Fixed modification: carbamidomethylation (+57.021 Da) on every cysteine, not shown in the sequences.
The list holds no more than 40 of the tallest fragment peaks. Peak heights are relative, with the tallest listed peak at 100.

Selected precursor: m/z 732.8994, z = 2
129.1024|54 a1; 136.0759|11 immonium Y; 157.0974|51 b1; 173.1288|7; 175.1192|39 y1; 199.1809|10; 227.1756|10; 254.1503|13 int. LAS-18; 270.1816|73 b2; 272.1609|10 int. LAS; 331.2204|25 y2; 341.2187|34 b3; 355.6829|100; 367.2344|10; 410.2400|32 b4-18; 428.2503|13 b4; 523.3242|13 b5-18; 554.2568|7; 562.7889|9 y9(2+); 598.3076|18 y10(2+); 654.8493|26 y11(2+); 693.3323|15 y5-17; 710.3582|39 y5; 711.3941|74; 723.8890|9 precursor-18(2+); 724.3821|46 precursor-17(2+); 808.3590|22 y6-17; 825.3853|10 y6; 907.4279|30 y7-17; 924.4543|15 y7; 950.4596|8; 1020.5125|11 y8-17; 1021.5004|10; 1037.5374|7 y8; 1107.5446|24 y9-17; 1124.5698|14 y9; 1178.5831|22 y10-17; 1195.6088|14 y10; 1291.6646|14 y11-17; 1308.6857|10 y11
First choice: [Carbamyl]-ILASIVDSYERR - 0.99
Precursor error: +7.5 ppm | Backbone bonds with an ion: 9 of 11 | Protein match: Eukaryotic translation initiation factor 3 subunit F (EIF3F, O00303) | Protein positions: 98-109 | Taxon: Homo sapiens | Neutral mass: 1463.784 Da | Residues whose order the peaks leave open: S8-E10

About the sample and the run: The sample under study is from Homo sapiens. Sample details: clinical group: histologically normal; time: adult; material: natural killer cells; extract: basic reversed-phase peptide fractionation; method: basic reversed-phase fractionation, LTQ Orbitrap Elite; fraction: 14. For these spectra the fragmentation method was HCD.